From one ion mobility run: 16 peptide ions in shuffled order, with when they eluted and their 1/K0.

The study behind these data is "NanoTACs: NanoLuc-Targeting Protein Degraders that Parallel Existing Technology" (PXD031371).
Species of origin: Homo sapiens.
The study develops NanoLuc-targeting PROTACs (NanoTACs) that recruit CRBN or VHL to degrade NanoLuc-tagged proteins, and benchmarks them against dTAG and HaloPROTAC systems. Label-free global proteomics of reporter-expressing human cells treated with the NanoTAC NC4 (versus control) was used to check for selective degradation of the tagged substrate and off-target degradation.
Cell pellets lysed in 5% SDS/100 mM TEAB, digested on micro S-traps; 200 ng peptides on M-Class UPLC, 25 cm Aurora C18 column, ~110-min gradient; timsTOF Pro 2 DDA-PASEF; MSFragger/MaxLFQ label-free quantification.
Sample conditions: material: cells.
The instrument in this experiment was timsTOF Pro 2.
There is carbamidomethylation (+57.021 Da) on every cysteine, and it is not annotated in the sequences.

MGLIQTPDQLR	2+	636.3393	74.1	0.905
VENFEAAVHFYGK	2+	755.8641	73.3	1.025
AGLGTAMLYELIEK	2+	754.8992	104.7	1.040
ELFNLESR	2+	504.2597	67.9	0.820
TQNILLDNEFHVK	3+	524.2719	74.7	0.807
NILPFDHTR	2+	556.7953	56.5	0.884
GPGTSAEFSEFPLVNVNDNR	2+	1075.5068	93.5	1.184
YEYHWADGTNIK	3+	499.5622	58.4	0.796
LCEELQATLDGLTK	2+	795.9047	92.1	1.027
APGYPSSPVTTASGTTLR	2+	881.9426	63.5	1.064
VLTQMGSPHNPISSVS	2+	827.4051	68.4	1.028
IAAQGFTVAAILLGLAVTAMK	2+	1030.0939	118.9	1.204
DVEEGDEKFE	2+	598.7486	47.5	0.857
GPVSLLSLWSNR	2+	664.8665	100.7	0.954
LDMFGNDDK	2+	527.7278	56.7	0.822
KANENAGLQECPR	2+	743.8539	70.3	1.059